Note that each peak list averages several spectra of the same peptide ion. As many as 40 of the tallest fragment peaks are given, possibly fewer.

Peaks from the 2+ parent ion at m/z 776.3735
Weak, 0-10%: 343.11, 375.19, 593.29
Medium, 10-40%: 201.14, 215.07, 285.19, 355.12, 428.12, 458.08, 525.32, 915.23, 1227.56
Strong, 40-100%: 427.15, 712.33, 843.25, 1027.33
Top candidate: GLGPISLAGEDDHDR
Probability: 90%
Modified residues: none | Chemical formula: C64H102N20O25 | Share of listed intensity explained: 50% | Residues whose order the peaks leave open: G1-P4, I5-S6, G9-D12, H13-R15
Interpreted peaks:
427.15	y3
428.12	y3 iso1
458.08	y8^2
525.32	b6
843.25	y7
1027.33	y9
1227.56	y11

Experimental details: The sample was taken from Zea mays. Peptides were fragmented with HCD. MS2 resolution: low (0.5 m/z tolerance).